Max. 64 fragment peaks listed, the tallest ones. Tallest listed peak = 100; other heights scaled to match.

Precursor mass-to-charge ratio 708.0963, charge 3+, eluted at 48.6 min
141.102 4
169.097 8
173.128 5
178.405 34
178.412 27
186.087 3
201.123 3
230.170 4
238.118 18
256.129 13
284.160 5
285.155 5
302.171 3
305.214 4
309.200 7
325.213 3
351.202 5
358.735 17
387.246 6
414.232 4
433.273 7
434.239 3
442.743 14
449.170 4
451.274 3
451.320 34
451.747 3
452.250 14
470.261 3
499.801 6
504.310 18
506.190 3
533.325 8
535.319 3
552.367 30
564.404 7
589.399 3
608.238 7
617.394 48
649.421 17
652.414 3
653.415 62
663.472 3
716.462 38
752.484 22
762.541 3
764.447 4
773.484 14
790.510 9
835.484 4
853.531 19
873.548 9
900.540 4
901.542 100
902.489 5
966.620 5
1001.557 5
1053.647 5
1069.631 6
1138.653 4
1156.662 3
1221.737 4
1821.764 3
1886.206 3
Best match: [TMTpro]-QALVGQPASLTVTTK[TMTpro]
Match probability: 99%
PTMs: a TMTpro tag on the N-terminus and a TMTpro tag on K15
Chemical formula: C82[13C]14H166N20[15N]4O28
Calculated monoisotopic mass: 2121.2654 Da
Precursor mass error: +0.8 ppm
Matched intensity: 67%
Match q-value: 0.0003
Source protein: Tripartite motif-containing protein 3 (TRIM3, O75382)
Location: 334-348
Precursor neutral mass: 2121.267 Da
Stretches of unproven order: P7-A8
Peak identities:
141.102 internal PA-CO
169.097 internal PA
173.128 internal SL-CO
186.087 internal GQ
201.123 internal SL
238.118 internal PAS-H2O
256.129 internal PAS
284.160 internal SLT-H2O
285.155 internal VGQ
302.171 internal SLT
305.214 cleaved tag
433.273 b1+
451.320 y1+
470.261 internal PASLT
504.310 b2+
552.367 y2+
589.399 a3+
617.394 b3+
653.415 y3+
716.462 b4+
752.484 y4+
773.484 b5+
853.531 y5+
873.548 a6+
901.542 b6+
966.620 y6+
1053.647 y7+
1069.631 b8+
1138.653 b9-H2O+
1156.662 b9+
1221.737 y9+

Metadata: The specimen is from Homo sapiens. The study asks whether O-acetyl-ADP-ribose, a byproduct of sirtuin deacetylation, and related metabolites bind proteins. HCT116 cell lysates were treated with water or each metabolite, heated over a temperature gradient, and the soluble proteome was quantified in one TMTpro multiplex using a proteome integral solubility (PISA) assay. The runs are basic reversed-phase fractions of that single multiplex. The sample: strain: HCT116; material: cell lysate; extract: soluble fraction after 48-58 °C heat gradient; multiplexed treatments: water control, O-acetyl-ADP-ribose, ADP-ribose, nicotinamide, NAD, AMP (1 mM each). The digestion used trypsin. Recorded with HCD fragmentation (instrument: Orbitrap Fusion Lumos).